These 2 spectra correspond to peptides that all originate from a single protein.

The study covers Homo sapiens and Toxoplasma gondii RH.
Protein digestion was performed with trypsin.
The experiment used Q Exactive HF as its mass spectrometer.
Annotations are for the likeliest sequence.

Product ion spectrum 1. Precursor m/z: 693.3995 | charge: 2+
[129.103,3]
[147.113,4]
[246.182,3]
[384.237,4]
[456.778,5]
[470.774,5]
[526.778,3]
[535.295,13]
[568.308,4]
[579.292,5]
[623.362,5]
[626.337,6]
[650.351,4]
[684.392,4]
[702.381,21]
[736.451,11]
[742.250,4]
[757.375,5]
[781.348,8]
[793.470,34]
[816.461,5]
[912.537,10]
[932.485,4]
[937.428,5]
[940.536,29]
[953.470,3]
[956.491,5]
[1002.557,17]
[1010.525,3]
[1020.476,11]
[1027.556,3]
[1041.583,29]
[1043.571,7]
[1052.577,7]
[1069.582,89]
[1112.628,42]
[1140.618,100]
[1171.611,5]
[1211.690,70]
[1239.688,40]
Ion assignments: 147.113: y1 +K | 246.182: y2 +V | 650.351: y6 | 1002.557: y10 | 384.237: b3 +LNR | 623.362: b6 +PAA | 736.451: b7 +L | 793.470: b8 +G | 940.536: b9 +F | 470.774: b9²⁺ | 1069.582: b10 +E | 535.295: b10²⁺ | 1140.618: b11 +A | 1239.688: b12 +V | 129.103: y1-H2O | 816.461: y8-H2O | 526.778: b10-NH3²⁺ | 1041.583: a10 | 1112.628: a11 | 1211.690: a12 | 684.392: precursor-H2O²⁺
Shortlist:
* LNRPAALGFEAVK | confident, 99%

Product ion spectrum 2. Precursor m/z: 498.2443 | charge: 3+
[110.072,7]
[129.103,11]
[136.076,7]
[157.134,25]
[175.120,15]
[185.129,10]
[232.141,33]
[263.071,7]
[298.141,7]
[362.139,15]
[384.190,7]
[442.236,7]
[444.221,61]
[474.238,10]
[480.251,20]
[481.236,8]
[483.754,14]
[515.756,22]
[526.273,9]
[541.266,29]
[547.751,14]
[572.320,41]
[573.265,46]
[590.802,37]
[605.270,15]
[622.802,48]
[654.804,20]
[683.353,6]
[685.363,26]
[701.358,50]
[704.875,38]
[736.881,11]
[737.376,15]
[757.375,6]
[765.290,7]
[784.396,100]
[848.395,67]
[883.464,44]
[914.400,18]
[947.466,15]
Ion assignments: 175.120: y1 +R | 232.141: y2 +G | 444.221: y4 +PD | 572.320: y5 +K | 701.358: y6 +E | 848.395: y7 +M[+15.9949] | 947.466: y8 +V | 474.238: y8²⁺ | 547.751: y9²⁺ +M[+15.9949] | 605.270: y10²⁺ +D | 654.804: y11²⁺ +V | 185.129: b2 +AI | 683.353: y6-H2O | 784.396: y7-CH4SO | 883.464: y8-CH4SO | 442.236: y8-CH4SO²⁺ | 515.756: y9-CH4SO²⁺ | 573.265: y10-CH4SO²⁺ | 622.802: y11-CH4SO²⁺ | 157.134: a2 | 263.071: int. DM[+15.9949] | 362.139: int. VDM[+15.9949]
Shortlist:
* AIVDM[+15.9949]VM[+15.9949]EKPDGR | confident, 99%

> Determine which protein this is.
Eukaryotic translation initiation factor 3 subunit 7 (TGVEG_317720B, V4YY60, Toxoplasma gondii).

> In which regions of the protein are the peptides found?
LNRPAALGFEAVK (7-19), AIVDMVMEKPDGR (229-241).

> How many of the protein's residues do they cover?
Of 288 residues, they cover 26 (9%).